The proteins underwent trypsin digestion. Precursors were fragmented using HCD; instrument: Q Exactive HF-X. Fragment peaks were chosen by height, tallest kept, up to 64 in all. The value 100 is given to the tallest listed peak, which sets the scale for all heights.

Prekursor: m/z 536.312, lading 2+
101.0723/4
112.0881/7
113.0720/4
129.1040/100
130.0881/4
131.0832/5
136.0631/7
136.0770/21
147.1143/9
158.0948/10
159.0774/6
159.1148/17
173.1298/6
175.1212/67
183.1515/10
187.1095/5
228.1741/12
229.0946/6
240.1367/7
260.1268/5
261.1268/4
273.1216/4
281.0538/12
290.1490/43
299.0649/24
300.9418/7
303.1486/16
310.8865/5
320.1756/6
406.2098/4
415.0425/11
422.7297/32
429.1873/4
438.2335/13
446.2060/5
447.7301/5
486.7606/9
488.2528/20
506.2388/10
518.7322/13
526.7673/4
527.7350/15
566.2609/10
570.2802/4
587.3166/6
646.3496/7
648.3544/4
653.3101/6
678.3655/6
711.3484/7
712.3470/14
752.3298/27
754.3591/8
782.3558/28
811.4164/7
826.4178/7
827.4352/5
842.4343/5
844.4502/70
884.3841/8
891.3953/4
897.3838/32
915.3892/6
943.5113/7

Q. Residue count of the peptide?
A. A total of 9 residues.

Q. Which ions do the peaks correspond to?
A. 101.0723 -> immonium Q, 129.1040 -> y1-H2O, 130.0881 -> y1-NH3, 147.1143 -> y1, 228.1741 -> b2, 422.7297 -> y7^2+, 646.3496 -> y5, 844.4502 -> y7, 943.5113 -> y8

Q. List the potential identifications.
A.
1) KVPTEIEQK (98%)
Probably co-isolated: YRGEFEDR [z=2] - 175.1212 -> y1, 290.1490 -> y2, 320.1756 -> b2, 506.2388 -> b4, 566.2609 -> y4, 653.3101 -> b5, 752.3298 -> y6, 782.3558 -> b6, 897.3838 -> b7